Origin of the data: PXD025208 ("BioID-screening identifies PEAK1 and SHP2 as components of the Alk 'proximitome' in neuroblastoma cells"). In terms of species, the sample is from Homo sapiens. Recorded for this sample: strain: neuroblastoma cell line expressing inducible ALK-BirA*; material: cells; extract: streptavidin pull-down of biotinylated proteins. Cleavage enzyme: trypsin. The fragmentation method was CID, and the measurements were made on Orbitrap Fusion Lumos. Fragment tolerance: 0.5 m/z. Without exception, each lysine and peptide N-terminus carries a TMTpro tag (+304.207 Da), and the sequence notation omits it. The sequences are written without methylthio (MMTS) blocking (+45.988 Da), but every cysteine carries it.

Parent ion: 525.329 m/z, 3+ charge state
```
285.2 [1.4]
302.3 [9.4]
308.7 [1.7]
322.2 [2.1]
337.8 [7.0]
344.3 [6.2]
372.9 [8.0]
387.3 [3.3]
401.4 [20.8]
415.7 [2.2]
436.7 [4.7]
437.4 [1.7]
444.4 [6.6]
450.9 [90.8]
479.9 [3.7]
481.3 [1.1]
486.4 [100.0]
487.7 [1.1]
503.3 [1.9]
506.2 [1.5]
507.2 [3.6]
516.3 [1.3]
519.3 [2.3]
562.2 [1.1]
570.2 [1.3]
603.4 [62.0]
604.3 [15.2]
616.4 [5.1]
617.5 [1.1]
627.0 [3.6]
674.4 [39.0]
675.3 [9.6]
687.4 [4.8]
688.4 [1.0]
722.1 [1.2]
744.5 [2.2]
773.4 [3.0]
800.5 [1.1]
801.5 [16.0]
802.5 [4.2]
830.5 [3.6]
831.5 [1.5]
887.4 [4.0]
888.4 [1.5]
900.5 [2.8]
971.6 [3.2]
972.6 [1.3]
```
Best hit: VVLAGGVAPALFR
How sure: 99%
Modified residues: only the fixed ones; Calculated monoisotopic mass: 1572.9676 Da; Matched intensity: 93%; Bonds covered: 7 of 12; Protein match: Fermitin family homolog 3 (FERMT3, Q86UX7); Observed mass: 1572.965 Da; Residues whose order the peaks leave open: V1-L3, P9-L11, F12-R13
Assignments: {"y2": 322.2, "y5": 603.4, "y5++": 302.3, "y6": 674.4, "y6++": 337.8, "y7": 773.4, "y7++": 387.3, "y8": 830.5, "y8++": 415.7, "y9": 887.4, "y9++": 444.4, "y10++": 479.9, "b3": 616.4, "b4": 687.4, "b5": 744.5, "b5++": 372.9, "b6": 801.5, "b6++": 401.4, "b7": 900.5, "b7++": 450.9, "b8": 971.6, "b8++": 486.4, "b11++": 627.0, "precursor-H2O+++": 519.3, "y5 isotope": 604.3, "b3 isotope": 617.5, "y6 isotope": 675.3, "b4 isotope": 688.4, "b6 isotope": 802.5, "y8 isotope": 831.5, "y9 isotope": 888.4, "b8 isotope": 972.6}